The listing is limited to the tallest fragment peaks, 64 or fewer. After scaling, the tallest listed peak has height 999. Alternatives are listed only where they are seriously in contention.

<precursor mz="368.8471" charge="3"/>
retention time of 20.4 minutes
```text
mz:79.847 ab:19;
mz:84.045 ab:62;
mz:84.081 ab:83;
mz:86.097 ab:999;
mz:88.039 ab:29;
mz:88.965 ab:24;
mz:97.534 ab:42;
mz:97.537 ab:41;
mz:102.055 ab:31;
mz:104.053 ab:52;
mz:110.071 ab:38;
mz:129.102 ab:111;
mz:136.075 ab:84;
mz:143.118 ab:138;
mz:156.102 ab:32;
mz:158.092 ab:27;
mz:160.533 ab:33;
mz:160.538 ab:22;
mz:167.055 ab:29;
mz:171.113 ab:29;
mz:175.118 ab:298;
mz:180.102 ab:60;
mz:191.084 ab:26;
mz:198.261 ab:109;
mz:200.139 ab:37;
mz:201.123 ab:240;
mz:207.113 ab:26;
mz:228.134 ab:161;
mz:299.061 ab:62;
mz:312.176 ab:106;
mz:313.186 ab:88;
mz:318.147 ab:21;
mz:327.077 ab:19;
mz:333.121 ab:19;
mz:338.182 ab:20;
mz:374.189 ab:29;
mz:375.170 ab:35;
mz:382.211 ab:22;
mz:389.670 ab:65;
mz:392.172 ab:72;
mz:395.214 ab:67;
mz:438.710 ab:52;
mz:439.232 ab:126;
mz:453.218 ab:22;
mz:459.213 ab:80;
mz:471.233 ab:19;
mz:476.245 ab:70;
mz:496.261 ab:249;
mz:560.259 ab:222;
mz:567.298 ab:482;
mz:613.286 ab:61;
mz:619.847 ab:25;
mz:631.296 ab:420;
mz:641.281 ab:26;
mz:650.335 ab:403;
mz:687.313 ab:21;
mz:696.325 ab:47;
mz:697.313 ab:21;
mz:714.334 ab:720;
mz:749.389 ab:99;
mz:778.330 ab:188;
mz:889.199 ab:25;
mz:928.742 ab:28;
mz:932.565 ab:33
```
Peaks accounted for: imm L/I 86.10 | imm M 104.05 | imm H 110.07 | a2 129.10 | y1-17 158.09 | y1 175.12 | int GGI 228.13 | y2 312.18 | int GIM(ox) 318.15 | int GGIM(ox) 375.17 | y6^2 389.67 | y3-64 395.21 | y3 459.21 | y4-64 496.26 | y4 560.26 | y5-64 567.30 | y5-18 613.29 | y5 631.30 | y6-64 714.33 | y6 778.33
Top hit: VGGIM(ox)ATM(ox)HR
How sure: high, 99%
Elemental formula: C44H77N15O14S2
Error: -1.9 ppm
Intensity explained: 63%
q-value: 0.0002
Observed mass: 1103.519 Da

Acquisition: The sample derives from Schistosoma mansoni. Experimental condition: material: esophageal fragment of adult worm; time: adult, 45 days after mouse infection. The digestion used trypsin. Acquisition was done on Q Exactive HF.